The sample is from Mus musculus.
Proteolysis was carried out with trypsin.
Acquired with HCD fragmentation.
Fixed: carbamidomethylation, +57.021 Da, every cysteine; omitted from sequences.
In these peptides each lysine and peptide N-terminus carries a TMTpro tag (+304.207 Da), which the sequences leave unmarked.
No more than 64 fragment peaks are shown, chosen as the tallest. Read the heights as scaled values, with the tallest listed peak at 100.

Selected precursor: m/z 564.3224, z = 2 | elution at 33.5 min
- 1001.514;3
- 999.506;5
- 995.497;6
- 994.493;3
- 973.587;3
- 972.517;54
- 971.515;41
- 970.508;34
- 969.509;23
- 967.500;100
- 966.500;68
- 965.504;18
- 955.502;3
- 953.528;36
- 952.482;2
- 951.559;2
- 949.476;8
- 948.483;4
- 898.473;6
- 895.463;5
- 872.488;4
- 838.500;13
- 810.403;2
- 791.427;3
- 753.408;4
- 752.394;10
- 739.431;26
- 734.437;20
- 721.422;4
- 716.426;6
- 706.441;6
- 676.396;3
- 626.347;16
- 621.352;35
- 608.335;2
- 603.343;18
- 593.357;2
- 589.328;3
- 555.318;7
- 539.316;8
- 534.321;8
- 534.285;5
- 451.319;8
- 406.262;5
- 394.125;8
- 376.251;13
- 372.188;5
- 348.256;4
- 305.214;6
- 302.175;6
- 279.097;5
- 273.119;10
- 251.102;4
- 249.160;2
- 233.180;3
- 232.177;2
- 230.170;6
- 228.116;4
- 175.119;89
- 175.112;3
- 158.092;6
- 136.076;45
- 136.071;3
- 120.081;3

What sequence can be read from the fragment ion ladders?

Precursor (2+) at m/z 564.3224: neutral mass 1126.630 Da.

Stepping through the y ions from the C-terminus, beginning from water plus a proton (19.018):
y1 175.119: +156.101 = R
y ion 589.328: +414.209 = a gap of unknown composition
y ion 752.394: +163.066 = Y
What remains between the final y ion and the whole peptide (MH+)? 375.24 = A with the terminal +304.21

Series: b; read from: N-terminus; start: a proton (1.007):
b1 376.251: +375.244 = A with the terminal +304.21
b2 539.316: +163.065 = Y
b3 626.347: +87.031 = S
b4 739.431: +113.084 = L/I
b5 838.500: +99.069 = V
b6 953.528: +115.028 = D
What is left from the last b ion to MH+ less water: 156.10 = R

Assigned peptide AYSLVDR, theoretical mass 1126.631 Da. Caveat: nothing in these steps tells L from I.

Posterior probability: 99%
Assigned peaks: imm Y = 136.076, y1-NH3 = 158.092, y1 = 175.119, y2-NH3 = 273.119, tag ion = 305.214, a1 = 348.256, y3-NH3 = 372.188, b1 = 376.251, b2 = 539.316, precursor-H2O++ = 555.318, y5 = 589.328, b3-H2O = 608.335, b3 = 626.347, b4-H2O = 721.422, b4 = 739.431, y6 = 752.394, b5 = 838.500, b6 = 953.528